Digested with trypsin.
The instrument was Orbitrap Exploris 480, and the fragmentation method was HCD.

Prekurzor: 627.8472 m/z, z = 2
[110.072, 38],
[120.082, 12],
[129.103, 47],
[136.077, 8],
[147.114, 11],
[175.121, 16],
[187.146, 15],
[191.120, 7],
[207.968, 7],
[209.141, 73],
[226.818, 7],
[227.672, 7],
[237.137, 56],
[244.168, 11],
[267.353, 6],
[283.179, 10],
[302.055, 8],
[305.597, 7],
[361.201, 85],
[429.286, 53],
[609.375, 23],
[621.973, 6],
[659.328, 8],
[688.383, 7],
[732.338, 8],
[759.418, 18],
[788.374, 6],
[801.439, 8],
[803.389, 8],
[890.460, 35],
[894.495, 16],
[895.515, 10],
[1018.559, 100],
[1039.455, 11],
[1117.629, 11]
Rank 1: HVKMAIVDWR (0.99)
Chemical formula: C57H91N17O13S | Calculated monoisotopic mass: 1253.6703 Da | Error: +7.6 ppm | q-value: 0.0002 | Protein: L-threonine dehydrogenase (C3Y92_00550, A0A4P6HFU0) | Observed mass: 1253.680 Da | Stretches of unproven order: I6-D8
Labelled peaks: H immonium = 110.072, y1 = 175.121, a2 = 209.141, b2 = 237.137, y2 = 361.201, y5 = 688.383, y6 = 759.418, y7 = 890.460, b8 = 894.495, y8 = 1018.559, y9 = 1117.629